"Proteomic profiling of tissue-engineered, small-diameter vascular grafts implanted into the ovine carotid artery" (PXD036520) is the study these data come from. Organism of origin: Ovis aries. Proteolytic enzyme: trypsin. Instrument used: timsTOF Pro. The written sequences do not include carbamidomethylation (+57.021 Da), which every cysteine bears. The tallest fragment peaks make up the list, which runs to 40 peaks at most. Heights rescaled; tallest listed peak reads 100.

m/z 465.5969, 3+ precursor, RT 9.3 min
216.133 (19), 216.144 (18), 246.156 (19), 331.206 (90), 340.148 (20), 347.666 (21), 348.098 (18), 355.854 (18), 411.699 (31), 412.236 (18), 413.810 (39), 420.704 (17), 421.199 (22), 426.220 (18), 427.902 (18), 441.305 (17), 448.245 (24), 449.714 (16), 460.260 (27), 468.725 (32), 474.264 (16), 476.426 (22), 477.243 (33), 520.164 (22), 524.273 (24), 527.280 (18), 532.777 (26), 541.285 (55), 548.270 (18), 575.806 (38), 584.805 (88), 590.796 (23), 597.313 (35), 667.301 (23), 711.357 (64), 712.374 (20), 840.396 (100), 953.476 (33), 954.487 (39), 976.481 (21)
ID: IISKIENHEGVR
Reliability: 0.99
Other contenders: none
Modified residues: none
Formula: C60H103N19O19
Calculated monoisotopic mass: 1393.7678 Da
Mass error: +0.8 ppm
Intensity explained: 65%
Backbone bonds with an ion: 9 of 11
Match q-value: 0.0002
Observed mass: 1393.769 Da
Ions assigned: y3 at 331.21; y4 at 460.26; y5 at 597.31; y6 at 711.36; y7 at 840.40; y7++ at 420.70; y8 at 953.48; y8++ at 477.24; y9++ at 541.29; y10++ at 584.81; y11+++ at 427.90; y6-NH3++ at 347.67; y7-H2O++ at 411.70; y8-NH3++ at 468.73; y9-NH3++ at 532.78; y10-H2O++ at 575.81; b9-NH3++ at 524.27; SK internal at 216.13; y8 M+1 at 954.49